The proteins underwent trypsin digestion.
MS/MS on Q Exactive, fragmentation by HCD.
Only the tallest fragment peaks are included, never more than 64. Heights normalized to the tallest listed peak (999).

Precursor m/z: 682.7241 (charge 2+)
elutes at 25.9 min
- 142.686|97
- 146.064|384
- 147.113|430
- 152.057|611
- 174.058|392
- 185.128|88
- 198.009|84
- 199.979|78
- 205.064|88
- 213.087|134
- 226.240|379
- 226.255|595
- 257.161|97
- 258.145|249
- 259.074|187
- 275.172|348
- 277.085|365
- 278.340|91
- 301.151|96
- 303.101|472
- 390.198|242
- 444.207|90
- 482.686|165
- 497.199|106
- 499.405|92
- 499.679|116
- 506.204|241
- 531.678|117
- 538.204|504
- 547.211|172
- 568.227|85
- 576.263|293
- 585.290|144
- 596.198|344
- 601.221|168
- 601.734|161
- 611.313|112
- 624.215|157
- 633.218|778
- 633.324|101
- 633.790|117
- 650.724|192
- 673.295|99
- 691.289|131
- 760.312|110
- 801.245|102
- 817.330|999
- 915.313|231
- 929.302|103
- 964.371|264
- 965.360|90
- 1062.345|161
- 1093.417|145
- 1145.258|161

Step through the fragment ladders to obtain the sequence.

The precursor at m/z 682.7241, charge 2+, has a neutral mass of 1363.434 Da.

The y series goes from the C-terminus, and its starting value is water plus a proton (19.018):
y1 147.113: +128.095 = K
y2 275.172: +128.059 = Q
y3 390.198: +115.026 = D
y? 576.263: +186.065 = a gap (could be W, or A + D, or E + G, in either order)
y? 691.289: +115.026 = D
y? 915.313: +224.024 = unidentified residues
y? 1062.345: +147.032 = M(+15.99)
The last y ion falls 302.10 short of MH+, which corresponds to unidentified residues

b ladder, read from the N-terminal end, beginning with a proton (1.007):
b1 174.058: +173.051 = M with the terminal +42.01
b2 303.101: +129.043 = E

Together the steps give [Acetyl]-MEM[Oxidation]<gap 224.024>D<gap 186.065>DQK, with each open stretch written as its mass.

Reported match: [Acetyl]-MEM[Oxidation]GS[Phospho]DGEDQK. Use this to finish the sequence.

GS[Phospho] accounts for the 224.024 gap (calc. 224.020).
GE accounts for the 186.065 gap (calc. 186.064).
Its calculated mass is 1363.431 Da, and the precursor gives 1363.434.

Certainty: 99%
Peak identities:
  146.064 a1+
  147.113 y1+
  174.058 b1+
  205.064 int M[Oxidation]G
  257.161 y2-H2O+
  258.145 y2-NH3+
  259.074 int EM[Oxidation]-H2O
  275.172 y2+
  277.085 int EM[Oxidation]
  303.101 b2+
  390.198 y3+
  482.686 y9-H3PO4++
  499.679 y9-CH4SO++
  531.678 y9++
  547.211 y10-H3PO4++
  576.263 y5+
  596.198 y10++
  650.724 parent-CH4SO++
  691.289 y6+
  760.312 y7-H3PO4+
  817.330 y8-H3PO4+
  915.313 y8+
  964.371 y9-H3PO4+
  1062.345 y9+
  1093.417 y10-H3PO4+